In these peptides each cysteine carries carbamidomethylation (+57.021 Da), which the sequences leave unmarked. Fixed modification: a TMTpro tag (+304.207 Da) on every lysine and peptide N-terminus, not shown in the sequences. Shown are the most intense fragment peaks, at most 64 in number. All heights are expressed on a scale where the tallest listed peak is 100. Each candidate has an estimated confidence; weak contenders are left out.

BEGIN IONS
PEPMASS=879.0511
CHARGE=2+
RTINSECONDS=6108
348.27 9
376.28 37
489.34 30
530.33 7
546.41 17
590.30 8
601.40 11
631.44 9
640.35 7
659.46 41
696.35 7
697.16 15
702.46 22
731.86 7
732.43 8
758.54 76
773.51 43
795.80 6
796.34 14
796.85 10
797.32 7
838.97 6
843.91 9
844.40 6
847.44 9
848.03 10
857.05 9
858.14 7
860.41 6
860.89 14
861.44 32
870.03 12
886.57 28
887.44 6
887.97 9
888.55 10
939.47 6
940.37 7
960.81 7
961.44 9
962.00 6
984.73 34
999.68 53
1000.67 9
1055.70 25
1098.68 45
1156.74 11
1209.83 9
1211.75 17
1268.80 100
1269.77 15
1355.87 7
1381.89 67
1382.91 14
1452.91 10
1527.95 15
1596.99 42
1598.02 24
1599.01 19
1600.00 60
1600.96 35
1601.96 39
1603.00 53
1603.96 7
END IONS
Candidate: AIGLVLLATAQVQR (confidence 0.99)
Mods: only the fixed ones
Chemical formula: C73[13C]7H142N20[15N]2O21
Monoisotopic mass: 1756.0895 Da
Precursor error: -1.1 ppm
Matched intensity: 58%
Cleavages seen: 11 of 13
From protein: Putative transcriptional regulator (KY5_3559c, A0A291QAQ6)
Residues: 392-405
Organism: Streptomyces formicae
Measured neutral mass: 1756.088 Da
Peak identities: y4 = 530.33; y5 = 601.40; y6 = 702.46; y7 = 773.51; y8 = 886.57; y9 = 999.68; y10 = 1098.68; y11 = 1211.75; y12 = 1268.80; y13 = 1381.89; b1 = 376.28; b2 = 489.34; b3 = 546.41; b4 = 659.46; b5 = 758.54; b7 = 984.73; b8 = 1055.70; b9 = 1156.74; b11 = 1355.87; b10-H2O = 1209.83; a1 = 348.27; a4 = 631.44; precursor-H2O++ = 870.03; y8 isotope = 887.44; y9 isotope = 1000.67; y12 isotope = 1269.77; y13 isotope = 1382.91

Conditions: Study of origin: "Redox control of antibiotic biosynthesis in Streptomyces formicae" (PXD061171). The biological material was derived from Streptomyces formicae. Conditions of this sample: material: whole-cell biomass; medium: SFM agar; time: 5 days growth. Proteins were digested with trypsin. Acquisition: CID on Orbitrap Eclipse. Fragments were measured at unit resolution, so match them within 0.5 m/z.